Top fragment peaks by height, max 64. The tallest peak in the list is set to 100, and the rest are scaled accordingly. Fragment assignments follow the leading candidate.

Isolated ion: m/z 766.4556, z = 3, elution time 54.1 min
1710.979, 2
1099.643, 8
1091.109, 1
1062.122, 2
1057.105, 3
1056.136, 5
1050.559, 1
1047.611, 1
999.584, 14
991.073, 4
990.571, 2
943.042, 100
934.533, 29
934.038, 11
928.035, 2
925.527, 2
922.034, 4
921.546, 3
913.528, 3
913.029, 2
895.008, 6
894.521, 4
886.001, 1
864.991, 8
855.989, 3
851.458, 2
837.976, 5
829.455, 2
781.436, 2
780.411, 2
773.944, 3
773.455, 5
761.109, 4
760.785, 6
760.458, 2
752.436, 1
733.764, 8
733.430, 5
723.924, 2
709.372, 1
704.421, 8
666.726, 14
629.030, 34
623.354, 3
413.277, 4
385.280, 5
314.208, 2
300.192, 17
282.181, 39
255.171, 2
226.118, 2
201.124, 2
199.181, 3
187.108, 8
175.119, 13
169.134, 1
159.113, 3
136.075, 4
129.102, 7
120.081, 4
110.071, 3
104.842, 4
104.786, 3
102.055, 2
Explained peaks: 102.055 imm E; 120.081 imm F; 159.113 a2; 175.119 y1; 187.108 b2; 201.124 internal-SI; 282.181 b3-H2O; 300.192 b3; 314.208 internal-SIL; 385.280 a4; 413.277 b4; 666.726 y18 3+; 704.421 y19 3+; 709.372 y6; 723.924 y13 2+; 733.430 y20 3+; 733.764 y20 3+ M+1; 760.458 p-H2O 3+; 760.785 p-NH3 3+; 773.455 y14 2+; 780.411 y7; 829.455 y15-NH3 2+; 837.976 y15 2+; 851.458 y8; 886.001 y16-NH3 2+; 894.521 y16 2+; 934.038 y17-H2O 2+; 934.533 y17-NH3 2+; 943.042 y17 2+; 990.571 y18-H2O 2+; 991.073 y18-NH3 2+; 999.584 y18 2+; 1047.611 y19-NH3 2+; 1056.136 y19 2+; 1062.122 b20 2+; 1099.643 y20 2+
Assignment: VSILPLEVIVRNIAAGSFSRR
Probability correct: 0.99
PTMs: none | Precursor mass error: +3.1 ppm | Share of listed intensity explained: 75% | Cleavages seen: 12 of 20 | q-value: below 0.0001 | Residues whose order the peaks leave open: I9-I13, G16-R20

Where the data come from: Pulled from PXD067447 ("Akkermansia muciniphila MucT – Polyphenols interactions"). This one is from Akkermansia muciniphila ATCC BAA-835. Experimental condition: strain: MucT (ATCC BAA-835); material: cells; medium: basal medium; treatment: vehicle control; time: 21 h. Peptides were produced with trypsin as the protease. Recorded with HCD fragmentation (instrument: Orbitrap Exploris 480).